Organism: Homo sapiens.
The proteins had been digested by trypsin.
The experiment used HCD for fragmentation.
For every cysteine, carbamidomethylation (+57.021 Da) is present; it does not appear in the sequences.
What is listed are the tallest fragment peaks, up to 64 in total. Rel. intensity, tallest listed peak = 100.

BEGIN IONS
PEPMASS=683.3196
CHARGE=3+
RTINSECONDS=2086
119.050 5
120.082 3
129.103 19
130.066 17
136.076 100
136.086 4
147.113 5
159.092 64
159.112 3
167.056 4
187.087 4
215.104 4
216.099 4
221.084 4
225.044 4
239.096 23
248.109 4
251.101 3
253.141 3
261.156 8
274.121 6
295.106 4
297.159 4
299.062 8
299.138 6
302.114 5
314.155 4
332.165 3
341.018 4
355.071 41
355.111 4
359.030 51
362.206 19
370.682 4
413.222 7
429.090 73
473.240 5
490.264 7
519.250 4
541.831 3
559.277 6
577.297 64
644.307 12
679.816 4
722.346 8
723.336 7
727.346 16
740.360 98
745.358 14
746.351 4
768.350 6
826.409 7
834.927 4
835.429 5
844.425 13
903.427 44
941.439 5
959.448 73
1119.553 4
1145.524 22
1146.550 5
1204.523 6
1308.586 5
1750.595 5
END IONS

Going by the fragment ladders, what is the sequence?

The precursor at m/z 683.3196, charge 3+, has a neutral mass of 2046.937 Da.

y ladder from the C-terminus, baseline water + proton = 19.018:
y1 147.113: +128.095 = K
y2 261.156: +114.043 = N
y3 362.206: +101.050 = T
y4 490.264: +128.058 = Q
y5 577.297: +87.033 = S
y6 740.360: +163.063 = Y
y7 903.427: +163.067 = Y
y9 1204.523: +301.096 = a gap that fits D + W (order open)
Between the last y ion and the whole peptide (MH+): 843.42 = an unread stretch

From the N-terminus, the b series, with one proton (1.007) as its origin:
b? 297.159: +296.152 = an unread stretch
b? 644.307: +347.148 = an unread stretch
b? 745.358: +101.051 = T
b? 844.425: +99.067 = V
b? 959.448: +115.023 = D
b? 1145.524: +186.076 = W
b? 1308.586: +163.062 = Y

Sequence with mass gaps: <296.152><347.148>TVDWYYSQTNK.

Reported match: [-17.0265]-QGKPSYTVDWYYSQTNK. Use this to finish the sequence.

- [-17.0265]-QGK: calculated 296.148, observed 296.152
- PSY: calculated 347.148, observed 347.148
Total: 2046.932 Da calculated, 2046.937 Da from the precursor.

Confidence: very high, 99%
Fragment matches: 129.103: y1-18; 136.076: Imm-Y; 147.113: y1; 159.092: Imm-W; 215.104: int(VD); 216.099: int(SQ); 251.101: int(SY); 261.156: y2; 274.121: int(DW-28); 297.159: b3; 302.114: int(DW); 362.206: y3; 370.682: y6^2; 473.240: y4-17; 490.264: y4; 559.277: y5-18; 577.297: y5; 644.307: b6; 722.346: y6-18; 723.336: y6-17; 727.346: b7-18; 740.360: y6; 745.358: b7; 826.409: b8-18; 844.425: b8; 903.427: y7; 941.439: b9-18; 959.448: b9; 1145.524: b10; 1204.523: y9; 1308.586: b11